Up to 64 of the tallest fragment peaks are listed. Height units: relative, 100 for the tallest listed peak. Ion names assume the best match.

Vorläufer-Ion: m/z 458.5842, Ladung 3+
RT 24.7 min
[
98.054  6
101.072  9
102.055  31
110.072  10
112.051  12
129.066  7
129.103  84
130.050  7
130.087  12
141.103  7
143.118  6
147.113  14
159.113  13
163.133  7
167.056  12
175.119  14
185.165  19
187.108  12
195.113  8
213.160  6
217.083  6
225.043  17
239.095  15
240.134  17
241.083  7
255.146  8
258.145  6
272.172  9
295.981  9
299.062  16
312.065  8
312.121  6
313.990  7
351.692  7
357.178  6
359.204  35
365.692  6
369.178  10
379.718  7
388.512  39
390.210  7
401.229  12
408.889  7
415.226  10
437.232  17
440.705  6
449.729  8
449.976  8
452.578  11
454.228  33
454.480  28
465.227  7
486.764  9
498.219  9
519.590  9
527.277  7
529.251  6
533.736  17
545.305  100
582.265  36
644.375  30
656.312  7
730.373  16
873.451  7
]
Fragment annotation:
101.072,Q immonium
102.055,E immonium
129.103,b(2) 2+
175.119,y(1)
255.146,y(2)-NH3
272.172,y(2)
357.178,b(6)-NH3 2+
359.204,y(3)
365.692,b(6) 2+
415.226,b(7) 2+
452.578,parent-H2O 3+
545.305,y(5)
644.375,y(6)
730.373,b(6)
Potential peptides:
  KKEQSEVSVSPR, probability 0.99
Modifications: none; Calculated mass: 1372.7310 Da; Matched intensity: 39%; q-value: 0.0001; From protein: Arginine/serine-rich coiled-coil protein 2 (RSRC2, Q7L4I2); Species: Homo sapiens; Measured neutral mass: 1372.731 Da

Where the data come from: Organisms in this study: Homo sapiens and Mus musculus. Digestion enzyme: trypsin. The mass spectrometer was Q Exactive.